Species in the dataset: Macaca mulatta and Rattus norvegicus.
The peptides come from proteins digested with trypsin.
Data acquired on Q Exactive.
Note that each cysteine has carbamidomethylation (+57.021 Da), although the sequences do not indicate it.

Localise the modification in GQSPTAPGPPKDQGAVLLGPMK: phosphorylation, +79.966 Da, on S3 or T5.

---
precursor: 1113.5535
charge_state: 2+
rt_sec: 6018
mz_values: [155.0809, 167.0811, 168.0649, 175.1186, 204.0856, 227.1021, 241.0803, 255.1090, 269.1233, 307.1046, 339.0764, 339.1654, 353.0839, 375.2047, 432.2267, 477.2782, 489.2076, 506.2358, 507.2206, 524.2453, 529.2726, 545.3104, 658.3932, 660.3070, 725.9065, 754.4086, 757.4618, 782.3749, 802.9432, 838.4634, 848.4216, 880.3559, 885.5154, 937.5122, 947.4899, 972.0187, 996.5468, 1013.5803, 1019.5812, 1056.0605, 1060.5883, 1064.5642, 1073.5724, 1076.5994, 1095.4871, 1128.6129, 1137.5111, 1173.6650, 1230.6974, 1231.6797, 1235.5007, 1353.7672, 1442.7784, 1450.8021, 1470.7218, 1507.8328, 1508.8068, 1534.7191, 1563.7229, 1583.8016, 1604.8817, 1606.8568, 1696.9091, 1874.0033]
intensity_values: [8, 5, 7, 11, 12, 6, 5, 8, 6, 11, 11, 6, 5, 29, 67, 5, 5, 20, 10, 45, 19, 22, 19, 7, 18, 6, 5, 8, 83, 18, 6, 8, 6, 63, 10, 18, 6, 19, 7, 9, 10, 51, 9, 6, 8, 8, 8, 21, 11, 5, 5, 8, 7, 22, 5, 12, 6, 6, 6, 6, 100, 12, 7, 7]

b3 at 353.0839, y19^2 at 937.5122 and y19 at 1874.0033: consistent with S3, not with T5. S3 is the modified position, so the peptide reads GQS(+79.97)PTAPGPPKDQGAVLLGPMK.

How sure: very strong, 99%
Interpreted peaks: 155.0809: internal PG, 255.1090: b3-98, 353.0839: b3, 375.2047: y3, 432.2267: y4, 477.2782: internal PGPPK, 524.2453: b6-98, 545.3104: y5, 658.3932: y6, 725.9065: y14^2, 757.4618: y7, 802.9432: y16^2, 838.4634: y17^2, 885.5154: y9, 937.5122: y19^2, 972.0187: y20-98^2, 996.5468: y10-17, 1013.5803: y10, 1064.5642: parent-98^2, 1128.6129: y11, 1450.8021: y14, 1470.7218: b16-98, 1507.8328: y15, 1583.8016: b17-98, 1604.8817: y16, 1696.9091: b18-98, 1874.0033: y19